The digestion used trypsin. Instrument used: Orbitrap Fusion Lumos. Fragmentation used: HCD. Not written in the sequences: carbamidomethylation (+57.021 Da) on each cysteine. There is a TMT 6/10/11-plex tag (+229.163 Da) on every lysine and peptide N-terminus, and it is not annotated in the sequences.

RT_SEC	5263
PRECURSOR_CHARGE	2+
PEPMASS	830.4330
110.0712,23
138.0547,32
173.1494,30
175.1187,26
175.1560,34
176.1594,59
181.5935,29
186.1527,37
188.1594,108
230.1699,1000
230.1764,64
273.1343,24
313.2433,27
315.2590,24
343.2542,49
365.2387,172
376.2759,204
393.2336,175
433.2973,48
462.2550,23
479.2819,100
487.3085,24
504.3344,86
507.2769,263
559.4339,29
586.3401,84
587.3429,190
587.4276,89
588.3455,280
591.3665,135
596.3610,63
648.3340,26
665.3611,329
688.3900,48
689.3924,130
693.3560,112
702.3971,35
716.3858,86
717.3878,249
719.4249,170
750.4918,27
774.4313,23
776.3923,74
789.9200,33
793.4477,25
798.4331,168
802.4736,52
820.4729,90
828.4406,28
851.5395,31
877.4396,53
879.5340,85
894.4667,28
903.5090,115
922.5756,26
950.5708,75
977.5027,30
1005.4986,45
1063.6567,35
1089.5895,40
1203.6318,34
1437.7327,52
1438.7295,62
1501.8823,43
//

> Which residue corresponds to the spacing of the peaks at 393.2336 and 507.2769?
The two peaks differ by 114.0433; this matches asparagine (N), residue mass 114.0429.

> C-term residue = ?
Lysine, symbol K.

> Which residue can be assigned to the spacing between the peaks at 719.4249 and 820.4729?
A gap of 101.0480 fits threonine (T), residue mass 101.0477.

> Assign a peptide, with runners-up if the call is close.
  YNWM(+15.99)TQSQK	0.99

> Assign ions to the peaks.
230.1699 -> cleaved tag | 365.2387 -> a1 | 376.2759 -> y1 | 393.2336 -> b1 | 479.2819 -> a2 | 487.3085 -> y2-NH3 | 504.3344 -> y2 | 507.2769 -> b2 | 591.3665 -> y3 | 665.3611 -> a3 | 693.3560 -> b3 | 702.3971 -> y4-NH3 | 719.4249 -> y4 | 776.3923 -> b4-CH4SO | 798.4331 -> precursor-CH4SO²⁺ | 820.4729 -> y5 | 877.4396 -> b5-CH4SO | 903.5090 -> y6-CH4SO | 1005.4986 -> b6-CH4SO | 1089.5895 -> y7-CH4SO | 1203.6318 -> y8-CH4SO
Another precursor seems to contribute: KYEAIYGK, 2+, precursor 830.01. Ions: 433.2973 -> y2 | 596.3610 -> y3 | 750.4918 -> b2 | 879.5340 -> b3 | 950.5708 -> b4 | 1063.6567 -> b5